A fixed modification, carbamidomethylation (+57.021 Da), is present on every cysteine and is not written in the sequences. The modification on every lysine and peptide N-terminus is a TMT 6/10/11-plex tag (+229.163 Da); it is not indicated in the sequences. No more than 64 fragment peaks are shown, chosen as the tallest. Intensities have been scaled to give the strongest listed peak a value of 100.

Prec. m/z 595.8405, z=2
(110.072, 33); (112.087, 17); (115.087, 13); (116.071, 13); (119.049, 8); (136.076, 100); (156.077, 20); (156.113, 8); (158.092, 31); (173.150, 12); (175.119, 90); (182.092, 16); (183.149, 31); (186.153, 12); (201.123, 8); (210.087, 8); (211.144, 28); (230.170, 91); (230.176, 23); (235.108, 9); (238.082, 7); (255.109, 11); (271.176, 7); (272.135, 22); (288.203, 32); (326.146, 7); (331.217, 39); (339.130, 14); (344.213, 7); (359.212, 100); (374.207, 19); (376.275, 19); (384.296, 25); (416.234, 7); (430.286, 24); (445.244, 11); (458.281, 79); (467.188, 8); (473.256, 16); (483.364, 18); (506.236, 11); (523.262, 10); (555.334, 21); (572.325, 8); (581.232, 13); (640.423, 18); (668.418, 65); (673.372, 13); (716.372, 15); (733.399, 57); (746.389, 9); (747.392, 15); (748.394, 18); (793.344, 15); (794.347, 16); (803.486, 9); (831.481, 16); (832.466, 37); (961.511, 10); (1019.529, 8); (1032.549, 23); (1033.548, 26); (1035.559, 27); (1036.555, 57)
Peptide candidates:
  EVPIYANR: near certain
Modifications: only the fixed ones; Chemical formula: C51[13C]4H88N13[15N]O15; Calculated monoisotopic mass: 1189.6658 Da; Precursor mass error: +0.5 ppm; Intensity explained: 61%; Cleavages seen: 6 of 7; Protein match: Disintegrin and metalloproteinase domain-containing protein 9 (ADAM9, Q13443); Protein positions: 765-772; Neutral mass: 1189.666 Da; Order not shown by the fragments: A6-N7
Fragment annotation:
112.087 immonium R-NH3
136.076 immonium Y
158.092 y1-NH3
175.119 y1
183.149 int. PI-CO
211.144 int. PI
230.170 cleaved tag
235.108 int. YA
272.135 y2-NH3
331.217 a1
359.212 b1
374.207 int. PIY
430.286 a2
445.244 int. PIYA
458.281 b2
506.236 y4-NH3
523.262 y4
555.334 b3
640.423 a4
668.418 b4
716.372 y6-NH3
733.399 y6
803.486 a5
831.481 b5
832.466 y7

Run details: The biological source of the sample is Homo sapiens. Recorded for this sample: run type: fraction series; material: cells; fraction: 2. Enzyme: trypsin. MS2 spectra: HCD, acquired on Q Exactive HF.